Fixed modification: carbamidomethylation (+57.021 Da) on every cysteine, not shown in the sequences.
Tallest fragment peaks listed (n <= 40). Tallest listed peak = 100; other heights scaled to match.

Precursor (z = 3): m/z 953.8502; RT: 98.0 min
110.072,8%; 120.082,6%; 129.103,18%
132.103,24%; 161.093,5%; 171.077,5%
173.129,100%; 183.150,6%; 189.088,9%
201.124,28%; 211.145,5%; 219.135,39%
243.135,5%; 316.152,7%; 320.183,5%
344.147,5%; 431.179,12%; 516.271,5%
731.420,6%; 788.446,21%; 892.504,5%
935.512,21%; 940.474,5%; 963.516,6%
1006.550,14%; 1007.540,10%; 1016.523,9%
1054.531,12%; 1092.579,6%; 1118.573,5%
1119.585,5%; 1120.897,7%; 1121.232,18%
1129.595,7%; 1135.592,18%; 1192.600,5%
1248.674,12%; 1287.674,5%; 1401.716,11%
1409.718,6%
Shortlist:
- MKGTLEDQIISANPLLEAFGNAK[Carbamyl]TVR	0.40
- other	0.60
Neutral mass: 2858.529 Da
Explained peaks: 731.420 y6, 788.446 y7, 935.512 y8, 1006.550 y9, 1135.592 y10, 1248.674 y11, 1016.523 b9, 1129.595 b10, 1287.674 b12, 1401.716 b13, 1118.573 y10-NH3, 120.082 imm(F), 1119.585 y10-NH3 iso1

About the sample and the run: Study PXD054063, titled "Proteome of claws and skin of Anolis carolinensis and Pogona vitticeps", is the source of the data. The study's record names Anolis carolinensis and Pogona vitticeps. Experimental condition: material: back skin. Digest: trypsin. Fragmentation by HCD; spectra measured on Orbitrap Exploris 480.